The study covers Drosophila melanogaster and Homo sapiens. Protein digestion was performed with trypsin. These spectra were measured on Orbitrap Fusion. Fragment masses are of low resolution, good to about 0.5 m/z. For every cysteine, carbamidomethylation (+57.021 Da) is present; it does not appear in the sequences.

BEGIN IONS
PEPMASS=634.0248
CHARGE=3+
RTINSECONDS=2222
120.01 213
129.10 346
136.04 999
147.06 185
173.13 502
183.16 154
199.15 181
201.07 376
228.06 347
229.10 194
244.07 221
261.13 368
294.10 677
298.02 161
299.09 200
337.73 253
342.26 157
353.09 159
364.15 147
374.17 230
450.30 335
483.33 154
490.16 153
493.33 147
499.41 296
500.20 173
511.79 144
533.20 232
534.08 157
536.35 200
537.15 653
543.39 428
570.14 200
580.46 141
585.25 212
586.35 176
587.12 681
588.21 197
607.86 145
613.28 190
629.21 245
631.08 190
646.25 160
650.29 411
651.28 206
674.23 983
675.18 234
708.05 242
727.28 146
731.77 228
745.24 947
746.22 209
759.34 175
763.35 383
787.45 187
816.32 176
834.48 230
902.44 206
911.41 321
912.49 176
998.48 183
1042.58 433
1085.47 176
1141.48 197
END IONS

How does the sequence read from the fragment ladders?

The neutral mass is 1899.053 Da for the 3+ precursor at m/z 634.0248.

For the y series, read from the C-terminus and start from water plus a proton (19.018):
y1 147.06: +128.04 = K/Q
y2 261.13: +114.07 = N
y3 374.17: +113.04 = L/I
y4 537.15: +162.98 = Y
y5 650.29: +113.14 = L/I
y6 763.35: +113.06 = L/I
y7 834.48: +71.13 = A
y 1141.48: +307.00 = a gap that fits C(+57.02) + F, or C(+57.02) + M(+15.99) (order open)
MH+ - last y ion: 758.58 = a gap, not read here

b series read N-terminus first; origin at a proton (1.007):
b2 228.06: +227.05 = a gap that fits A + R, or K/Q + V, or L/I + N (order open)
b3 299.09: +71.03 = A
b5 533.20: +234.11 = a gap that fits A + Y, or F + S, or H + P, or M(+15.99) + S (order open)
b6 646.25: +113.05 = L/I
b7 759.34: +113.09 = L/I
b8 816.32: +56.98 = G

Given the precursor mass, the b ion at 816.32 and the y ion at 834.48 break bonds that are 250.27 apart: a gap that fits H + L/I, or S + Y (order open)

These singly charged ions give only part of the sequence: [227.05]A[234.11]LLG[250.27]ALLYLN(K/Q). I and L are not distinguished.

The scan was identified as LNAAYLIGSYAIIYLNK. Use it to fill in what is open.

Gap 227.05 -> LN (227.127)
Gap 234.11 -> AY (234.100)
Gap 250.27 -> SY (250.095)
Calculated mass 1899.051 Da; observed 1899.053 Da.

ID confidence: very high
Explained peaks: imm. Y 136.04; y4 537.15; y5 650.29; y6 763.35; y2 261.13; b2 228.06; y1-H2O 129.10; y8(2+) 499.41; b6-NH3 629.21; b5 533.20; y3 374.17; y7 834.48; y2-NH3 244.07; y5 isotope 651.28; b3 299.09; y10 1141.48; y1 147.06; b8 816.32; b7 759.34; b6 646.25; b4-NH3 353.09